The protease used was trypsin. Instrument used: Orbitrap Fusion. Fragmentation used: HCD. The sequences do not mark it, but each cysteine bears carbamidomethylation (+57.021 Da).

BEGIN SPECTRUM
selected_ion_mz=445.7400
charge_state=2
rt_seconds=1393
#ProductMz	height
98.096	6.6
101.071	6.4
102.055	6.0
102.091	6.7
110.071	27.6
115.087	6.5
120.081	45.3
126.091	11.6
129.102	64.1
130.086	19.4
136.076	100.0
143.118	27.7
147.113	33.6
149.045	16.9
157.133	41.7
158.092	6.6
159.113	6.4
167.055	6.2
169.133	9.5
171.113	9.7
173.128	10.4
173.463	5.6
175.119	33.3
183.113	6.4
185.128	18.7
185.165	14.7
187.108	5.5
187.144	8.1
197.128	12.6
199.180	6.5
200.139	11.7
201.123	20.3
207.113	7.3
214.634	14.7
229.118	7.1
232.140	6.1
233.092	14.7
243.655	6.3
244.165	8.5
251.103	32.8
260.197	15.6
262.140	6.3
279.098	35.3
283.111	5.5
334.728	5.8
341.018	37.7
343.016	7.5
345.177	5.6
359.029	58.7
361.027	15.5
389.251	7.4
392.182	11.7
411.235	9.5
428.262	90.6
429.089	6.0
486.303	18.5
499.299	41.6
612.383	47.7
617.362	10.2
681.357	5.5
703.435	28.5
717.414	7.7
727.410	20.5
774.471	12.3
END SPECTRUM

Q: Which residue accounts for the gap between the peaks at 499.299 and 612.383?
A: The difference is 113.084, which corresponds to leucine or isoleucine (L/I), residue mass 113.084.

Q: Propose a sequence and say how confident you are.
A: YDLAPVGR, high

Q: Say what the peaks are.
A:
y1: 175.119
y2: 232.140
y4: 428.262
y4^2+: 214.634
y5: 499.299
y6: 612.383
y7: 727.410
b2: 279.098
b3: 392.182
y1-NH3: 158.092
y4-NH3: 411.235
a2: 251.103
immonium Y: 136.076

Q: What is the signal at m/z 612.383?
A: At m/z 612.383 the ion is y6, which denotes the last 6 residues (LAPVGR), charge 1+.

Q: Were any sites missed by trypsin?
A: Missed sites: 0.